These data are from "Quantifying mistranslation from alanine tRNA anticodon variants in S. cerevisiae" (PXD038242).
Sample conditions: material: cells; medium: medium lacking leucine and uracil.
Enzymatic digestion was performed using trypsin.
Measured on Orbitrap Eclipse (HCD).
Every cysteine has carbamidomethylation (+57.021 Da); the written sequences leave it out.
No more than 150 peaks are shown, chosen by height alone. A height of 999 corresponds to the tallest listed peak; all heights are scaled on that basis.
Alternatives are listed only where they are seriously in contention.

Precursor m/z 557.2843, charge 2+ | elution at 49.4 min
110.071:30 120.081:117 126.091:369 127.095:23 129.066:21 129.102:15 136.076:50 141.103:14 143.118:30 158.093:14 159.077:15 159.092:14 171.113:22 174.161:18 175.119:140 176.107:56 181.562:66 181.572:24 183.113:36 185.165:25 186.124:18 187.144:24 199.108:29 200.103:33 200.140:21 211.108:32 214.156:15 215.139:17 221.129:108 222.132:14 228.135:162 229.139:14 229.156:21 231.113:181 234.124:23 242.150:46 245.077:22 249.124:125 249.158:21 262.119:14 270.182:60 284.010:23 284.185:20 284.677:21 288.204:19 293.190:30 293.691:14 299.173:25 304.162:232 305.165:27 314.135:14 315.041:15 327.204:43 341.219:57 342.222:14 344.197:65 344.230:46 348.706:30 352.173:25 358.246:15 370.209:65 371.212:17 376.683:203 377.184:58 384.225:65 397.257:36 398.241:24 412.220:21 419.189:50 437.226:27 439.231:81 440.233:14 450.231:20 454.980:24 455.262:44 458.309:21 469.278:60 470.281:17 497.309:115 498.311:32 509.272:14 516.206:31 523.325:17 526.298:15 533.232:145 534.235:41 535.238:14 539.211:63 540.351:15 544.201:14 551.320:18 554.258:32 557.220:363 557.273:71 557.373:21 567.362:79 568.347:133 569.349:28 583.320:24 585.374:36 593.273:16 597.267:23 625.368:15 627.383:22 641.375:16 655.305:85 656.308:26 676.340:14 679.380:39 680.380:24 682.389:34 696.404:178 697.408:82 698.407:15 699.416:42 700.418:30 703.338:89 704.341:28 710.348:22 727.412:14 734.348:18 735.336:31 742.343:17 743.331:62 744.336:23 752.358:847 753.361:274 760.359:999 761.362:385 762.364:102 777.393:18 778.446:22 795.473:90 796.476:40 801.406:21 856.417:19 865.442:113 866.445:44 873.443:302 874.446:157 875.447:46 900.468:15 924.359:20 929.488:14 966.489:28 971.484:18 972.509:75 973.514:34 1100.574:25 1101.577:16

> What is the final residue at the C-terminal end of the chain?
Arginine, R.

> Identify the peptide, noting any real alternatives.
1) FTIPTDYTR	0.99

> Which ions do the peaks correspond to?
175.12  y1
439.23  y3
554.26  y4
655.31  y5
752.36  y6
376.68  y6^2+
865.44  y7
966.49  y8
249.12  b2
158.09  y1-17
734.35  y6-18
735.34  y6-17
231.11  b2-18
344.20  b3-18
221.13  a2
314.14  internal-PTD
120.08  imm(F)
136.08  imm(Y)
222.13  a2 M+1
377.18  y6^2+ M+1
440.23  y3 M+1
656.31  y5 M+1
753.36  y6 M+1
866.45  y7 M+1

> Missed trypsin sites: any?
Zero missed sites.

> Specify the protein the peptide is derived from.
COMPASS component SWD1 (SWD1, P39706), residues 411 to 419.